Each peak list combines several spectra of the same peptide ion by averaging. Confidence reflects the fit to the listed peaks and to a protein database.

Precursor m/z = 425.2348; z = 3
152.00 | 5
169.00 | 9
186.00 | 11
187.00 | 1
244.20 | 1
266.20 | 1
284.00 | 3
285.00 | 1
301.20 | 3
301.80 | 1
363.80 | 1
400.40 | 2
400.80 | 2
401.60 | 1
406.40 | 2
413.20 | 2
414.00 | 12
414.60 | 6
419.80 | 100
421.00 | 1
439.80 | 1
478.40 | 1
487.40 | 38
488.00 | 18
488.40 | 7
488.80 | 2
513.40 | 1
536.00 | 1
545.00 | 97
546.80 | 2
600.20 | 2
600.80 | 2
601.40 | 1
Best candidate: GQDPYSILRPK (99%)
PTMs: none
Explained intensity: 48%
Order taken from the database: G1-Q2, P4-L8, R9-K11
Peak identities:
b2-NH3 169.00
b2 186.00
b3-NH3 284.00
b3 301.20
y3 400.40
y8(2+) 487.40
y9(2+) 545.00

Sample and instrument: The analysed material came from Danio rerio. Fragmentation = CID. Fragments were measured at unit resolution, so match them within 0.5 m/z.